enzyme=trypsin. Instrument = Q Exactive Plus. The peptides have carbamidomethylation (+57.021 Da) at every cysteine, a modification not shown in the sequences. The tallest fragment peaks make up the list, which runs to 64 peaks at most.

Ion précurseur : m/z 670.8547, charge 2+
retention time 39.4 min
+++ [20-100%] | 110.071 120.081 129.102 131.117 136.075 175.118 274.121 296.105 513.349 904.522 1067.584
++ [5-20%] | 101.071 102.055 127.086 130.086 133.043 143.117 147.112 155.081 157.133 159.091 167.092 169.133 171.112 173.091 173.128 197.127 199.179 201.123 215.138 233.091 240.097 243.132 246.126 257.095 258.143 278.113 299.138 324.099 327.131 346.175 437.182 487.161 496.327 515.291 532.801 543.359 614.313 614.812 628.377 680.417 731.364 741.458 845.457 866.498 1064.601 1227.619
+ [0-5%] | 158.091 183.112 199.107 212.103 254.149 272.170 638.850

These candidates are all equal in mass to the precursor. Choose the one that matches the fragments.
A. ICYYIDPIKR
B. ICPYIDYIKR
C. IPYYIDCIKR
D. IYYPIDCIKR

ICYYIDPIKR, option A.

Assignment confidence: confident, 99%
Explained peaks:
133.04	C(cam) immonium
136.08	Y immonium
158.09	y1-NH3
175.12	y1
246.13	a2
274.12	b2
296.11	internal CY-CO
299.14	internal YY-CO
324.10	internal CY
327.13	internal YY
437.18	b3
487.16	internal CYY
496.33	y4-NH3
513.35	y4
614.31	y9++
614.81	y9++ iso1
628.38	y5
741.46	y6
904.52	y7
1067.58	y8
1227.62	y9